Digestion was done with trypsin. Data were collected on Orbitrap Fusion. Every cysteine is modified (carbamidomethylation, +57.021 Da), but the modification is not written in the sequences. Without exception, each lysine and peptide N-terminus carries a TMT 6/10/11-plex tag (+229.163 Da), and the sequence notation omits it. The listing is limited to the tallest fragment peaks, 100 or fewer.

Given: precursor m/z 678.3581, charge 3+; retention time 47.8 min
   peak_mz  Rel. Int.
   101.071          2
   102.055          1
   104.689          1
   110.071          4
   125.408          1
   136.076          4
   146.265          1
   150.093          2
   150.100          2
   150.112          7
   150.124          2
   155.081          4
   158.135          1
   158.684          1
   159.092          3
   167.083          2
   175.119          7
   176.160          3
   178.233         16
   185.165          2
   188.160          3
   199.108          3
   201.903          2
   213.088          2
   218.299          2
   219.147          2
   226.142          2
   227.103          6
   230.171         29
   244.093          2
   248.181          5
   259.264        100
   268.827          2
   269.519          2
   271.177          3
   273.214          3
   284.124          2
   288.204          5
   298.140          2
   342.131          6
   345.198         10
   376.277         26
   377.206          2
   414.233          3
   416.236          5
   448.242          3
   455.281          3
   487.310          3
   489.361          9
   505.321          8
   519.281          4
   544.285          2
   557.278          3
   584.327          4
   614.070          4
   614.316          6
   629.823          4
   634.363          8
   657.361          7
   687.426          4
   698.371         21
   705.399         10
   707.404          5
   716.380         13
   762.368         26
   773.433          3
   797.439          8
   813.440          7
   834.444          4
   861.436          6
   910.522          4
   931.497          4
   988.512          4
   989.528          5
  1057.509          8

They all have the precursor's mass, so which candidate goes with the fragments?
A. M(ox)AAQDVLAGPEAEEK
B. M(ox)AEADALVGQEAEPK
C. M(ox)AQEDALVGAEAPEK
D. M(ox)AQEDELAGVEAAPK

M(ox)AAQDVLAGPEAEEK, listed as A.

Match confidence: 99%
Fragment annotation: 101.071 immonium Q, 102.055 immonium E, 230.171 whole tag, 284.124 internal GPE, 298.140 internal PEA, 376.277 y1, 377.206 b1, 448.242 b2, 455.281 b3-CH4SO, 487.310 y2-H2O, 505.321 y2, 519.281 b3, 634.363 y3, 698.371 b5-CH4SO, 705.399 y4, 762.368 b5, 797.439 b6-CH4SO, 834.444 y5, 861.436 b6, 910.522 b7-CH4SO, 931.497 y6, 988.512 y7